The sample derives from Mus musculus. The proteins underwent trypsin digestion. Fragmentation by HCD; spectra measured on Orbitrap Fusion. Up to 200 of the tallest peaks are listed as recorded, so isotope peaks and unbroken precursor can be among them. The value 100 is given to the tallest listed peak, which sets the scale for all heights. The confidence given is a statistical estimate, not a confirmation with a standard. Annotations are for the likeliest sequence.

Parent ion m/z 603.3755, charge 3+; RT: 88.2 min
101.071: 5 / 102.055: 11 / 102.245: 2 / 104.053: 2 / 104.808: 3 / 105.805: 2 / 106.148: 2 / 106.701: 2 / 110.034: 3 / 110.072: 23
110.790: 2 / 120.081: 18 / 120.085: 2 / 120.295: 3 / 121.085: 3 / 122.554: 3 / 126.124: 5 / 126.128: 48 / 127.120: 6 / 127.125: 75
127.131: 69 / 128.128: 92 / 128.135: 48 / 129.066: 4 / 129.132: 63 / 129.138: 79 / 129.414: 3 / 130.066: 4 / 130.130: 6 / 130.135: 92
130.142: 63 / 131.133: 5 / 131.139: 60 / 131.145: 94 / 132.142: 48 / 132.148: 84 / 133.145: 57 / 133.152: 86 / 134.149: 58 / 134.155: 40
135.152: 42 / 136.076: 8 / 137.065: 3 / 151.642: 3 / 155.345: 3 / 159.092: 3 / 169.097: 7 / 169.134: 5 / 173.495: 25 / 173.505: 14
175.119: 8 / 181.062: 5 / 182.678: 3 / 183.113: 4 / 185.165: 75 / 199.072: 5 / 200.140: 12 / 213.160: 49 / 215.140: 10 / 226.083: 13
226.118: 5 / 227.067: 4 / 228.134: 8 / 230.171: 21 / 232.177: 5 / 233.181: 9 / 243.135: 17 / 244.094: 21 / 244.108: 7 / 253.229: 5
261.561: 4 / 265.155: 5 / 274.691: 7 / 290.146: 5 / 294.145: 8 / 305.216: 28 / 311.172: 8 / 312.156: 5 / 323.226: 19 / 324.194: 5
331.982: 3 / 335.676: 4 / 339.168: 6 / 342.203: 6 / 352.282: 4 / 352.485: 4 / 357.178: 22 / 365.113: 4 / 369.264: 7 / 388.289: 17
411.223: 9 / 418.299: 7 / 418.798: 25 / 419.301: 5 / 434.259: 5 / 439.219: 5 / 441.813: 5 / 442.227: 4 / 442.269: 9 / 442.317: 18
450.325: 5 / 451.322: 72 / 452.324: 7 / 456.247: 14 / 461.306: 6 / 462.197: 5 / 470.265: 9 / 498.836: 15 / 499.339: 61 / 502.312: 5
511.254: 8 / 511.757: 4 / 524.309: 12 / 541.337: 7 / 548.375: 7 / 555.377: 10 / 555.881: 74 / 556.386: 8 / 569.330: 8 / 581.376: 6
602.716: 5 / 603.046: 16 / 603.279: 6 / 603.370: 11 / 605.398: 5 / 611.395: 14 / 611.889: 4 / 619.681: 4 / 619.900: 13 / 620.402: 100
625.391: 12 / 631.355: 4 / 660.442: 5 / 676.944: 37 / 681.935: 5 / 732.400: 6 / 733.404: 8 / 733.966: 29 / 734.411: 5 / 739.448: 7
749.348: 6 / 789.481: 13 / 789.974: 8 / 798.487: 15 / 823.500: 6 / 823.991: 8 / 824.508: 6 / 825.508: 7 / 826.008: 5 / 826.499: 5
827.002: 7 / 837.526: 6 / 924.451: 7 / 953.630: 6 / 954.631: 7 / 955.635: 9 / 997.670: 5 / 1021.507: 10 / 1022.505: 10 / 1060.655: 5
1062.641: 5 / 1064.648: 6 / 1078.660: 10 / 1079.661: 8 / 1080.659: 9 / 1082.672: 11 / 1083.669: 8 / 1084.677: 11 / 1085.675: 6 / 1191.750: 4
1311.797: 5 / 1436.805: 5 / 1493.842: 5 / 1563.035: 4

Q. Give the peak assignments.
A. y1+ 451.322 | y2++ 442.317 | y3+ 997.670 | y3++ 499.339 | y4++ 555.881 | y5++ 620.402 | y6++ 676.944 | y7++ 733.966 | y8++ 798.487 | b2+ 213.160 | b3+ 342.203 | b4+ 456.247 | b5+ 569.330 | y5-H2O++ 611.395 | y5-NH3++ 611.889 | y8-H2O++ 789.481 | b3-H2O+ 324.194 | b4-NH3+ 439.219 | a2+ 185.165 | a5+ 541.337 | NI-CO internal 200.140 | LE-CO internal 215.140 | EN-H2O internal 226.083 | NI internal 228.134 | LE internal 243.135 | EN internal 244.094 | LEN-H2O internal 339.168 | LEN internal 357.178 | LENI internal 470.265 | LNK(tmtpro) internal 660.442 | immonium E 102.055 | cleaved tag 305.216 | reporter 126.124 | reporter 126.128 | reporter 127.120 | reporter 127.125 | reporter 127.131 | reporter 128.128 | reporter 128.135 | reporter 129.132 | reporter 129.138 | reporter 130.130 | reporter 130.135 | reporter 130.142 | reporter 131.133 | reporter 131.139 | reporter 131.145 | reporter 132.142 | reporter 132.148 | reporter 133.145 | reporter 133.152 | reporter 134.149 | reporter 134.155 | reporter 135.152 | y1+ isotope 452.324 | y4++ isotope 556.386

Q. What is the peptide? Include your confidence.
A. {"VLENIELNK(tmtpro)K(tmtpro)": 0.99}

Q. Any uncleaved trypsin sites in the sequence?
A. Count: 1. Location: after K9.